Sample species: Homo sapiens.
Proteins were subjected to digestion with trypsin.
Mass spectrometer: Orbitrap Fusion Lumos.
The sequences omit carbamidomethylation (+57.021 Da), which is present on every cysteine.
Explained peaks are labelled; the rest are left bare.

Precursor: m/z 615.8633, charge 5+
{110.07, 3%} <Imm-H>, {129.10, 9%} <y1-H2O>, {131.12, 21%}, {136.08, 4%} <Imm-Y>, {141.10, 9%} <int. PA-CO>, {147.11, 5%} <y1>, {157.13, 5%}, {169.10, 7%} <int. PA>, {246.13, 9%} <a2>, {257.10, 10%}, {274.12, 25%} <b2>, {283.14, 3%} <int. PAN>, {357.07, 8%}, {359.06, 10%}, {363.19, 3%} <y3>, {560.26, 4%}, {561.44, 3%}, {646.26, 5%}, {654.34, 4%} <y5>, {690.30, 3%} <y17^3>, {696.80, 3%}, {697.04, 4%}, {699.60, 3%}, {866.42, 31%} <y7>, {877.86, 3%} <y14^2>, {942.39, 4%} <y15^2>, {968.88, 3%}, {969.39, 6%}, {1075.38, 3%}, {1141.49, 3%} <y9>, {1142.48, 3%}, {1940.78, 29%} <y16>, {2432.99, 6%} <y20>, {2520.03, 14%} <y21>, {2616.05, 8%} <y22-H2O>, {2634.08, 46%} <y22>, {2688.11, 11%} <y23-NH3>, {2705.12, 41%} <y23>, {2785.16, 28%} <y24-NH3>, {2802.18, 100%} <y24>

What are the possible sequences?
LCPANSYSNKGETSCHQCDPDKYSEK (very strong)

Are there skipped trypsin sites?
Count: 2. Location: after K10 and K22.

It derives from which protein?
Endosome/lysosome-associated apoptosis and autophagy regulator 1 (ELAPOR1, Q6UXG2), residues 294 to 319.